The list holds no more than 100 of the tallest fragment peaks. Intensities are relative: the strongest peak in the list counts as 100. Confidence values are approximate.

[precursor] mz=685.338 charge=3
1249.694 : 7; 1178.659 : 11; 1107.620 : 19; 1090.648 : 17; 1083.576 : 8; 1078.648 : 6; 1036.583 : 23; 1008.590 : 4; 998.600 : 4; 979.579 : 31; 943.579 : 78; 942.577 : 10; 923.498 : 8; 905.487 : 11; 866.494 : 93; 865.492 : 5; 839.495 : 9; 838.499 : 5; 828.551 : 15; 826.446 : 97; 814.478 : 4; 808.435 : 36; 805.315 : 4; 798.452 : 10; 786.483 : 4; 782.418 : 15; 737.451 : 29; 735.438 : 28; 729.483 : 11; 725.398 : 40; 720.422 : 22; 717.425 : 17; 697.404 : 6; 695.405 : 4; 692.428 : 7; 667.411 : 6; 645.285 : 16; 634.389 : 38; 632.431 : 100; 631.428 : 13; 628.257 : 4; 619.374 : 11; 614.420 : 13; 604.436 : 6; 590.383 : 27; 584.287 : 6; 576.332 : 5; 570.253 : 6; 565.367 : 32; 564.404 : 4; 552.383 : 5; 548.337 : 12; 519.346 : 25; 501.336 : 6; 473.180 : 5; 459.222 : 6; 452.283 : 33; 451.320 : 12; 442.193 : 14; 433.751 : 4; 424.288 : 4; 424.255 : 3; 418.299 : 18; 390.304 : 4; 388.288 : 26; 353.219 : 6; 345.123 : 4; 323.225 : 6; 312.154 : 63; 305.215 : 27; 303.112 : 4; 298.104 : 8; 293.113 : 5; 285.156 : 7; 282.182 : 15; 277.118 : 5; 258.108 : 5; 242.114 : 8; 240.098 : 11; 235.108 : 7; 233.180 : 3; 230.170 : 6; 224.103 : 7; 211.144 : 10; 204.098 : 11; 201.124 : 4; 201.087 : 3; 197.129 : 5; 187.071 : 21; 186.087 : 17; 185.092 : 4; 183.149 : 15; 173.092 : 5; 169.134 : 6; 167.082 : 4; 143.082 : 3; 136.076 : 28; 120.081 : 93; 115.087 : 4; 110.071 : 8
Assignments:
m/z 204.098: y2
m/z 645.285: y7
m/z 805.315: y8
m/z 452.283: b1
m/z 565.367: b2
m/z 725.398: b3
m/z 826.446: b4
m/z 923.498: b5
m/z 1036.583: b6
m/z 1107.620: b7
m/z 1178.659: b8
m/z 1249.694: b9
m/z 186.087: y2-H2O
m/z 187.071: y2-NH3
m/z 628.257: y7-NH3
m/z 808.435: b4-H2O
m/z 905.487: b5-H2O
m/z 424.288: a1
m/z 697.404: a3
m/z 798.452: a4
m/z 1008.590: a6
m/z 224.103: PSG-H2O internal
m/z 240.098: GAE-H2O internal
m/z 242.114: PSG internal
m/z 258.108: GAE internal
m/z 282.182: PLA internal
m/z 303.112: AAC[Carbamidomethyl] internal
m/z 345.123: C[Carbamidomethyl]PS internal
m/z 353.219: PLAA internal
m/z 424.255: PLAAA internal
m/z 442.193: PSGAE internal
m/z 570.253: PSGAEQ internal
m/z 584.287: PLAAAC[Carbamidomethyl] internal
m/z 120.081: imm. F
m/z 305.215: whole tag
Proposed sequence: [TMTpro]-FLC[Carbamidomethyl]TPLAAAC[Carbamidomethyl]PSGAEQG (confidence 99%)
Modified residues: a TMTpro tag on the N-terminus, carbamidomethylation on C3 and carbamidomethylation on C10; Theoretical neutral mass: 2052.9933 Da; Intensity explained: 39%; Bonds covered: 11 of 16; Source protein: Neuronal pentraxin receptor (Nptxr, O35764); Location: 93-109; Precursor neutral mass: 2052.992 Da

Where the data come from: Species sampled: Rattus norvegicus. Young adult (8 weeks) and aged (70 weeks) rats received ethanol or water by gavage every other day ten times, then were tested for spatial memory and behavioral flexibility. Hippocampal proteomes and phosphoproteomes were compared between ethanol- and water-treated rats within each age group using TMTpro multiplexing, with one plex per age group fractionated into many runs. The sample: material: hippocampus; time: aged (70 weeks old at start); tmt mix: ethanol gavage and water gavage rats; fraction: 11. Proteolysis: trypsin. For these measurements the instrument was Q Exactive HF.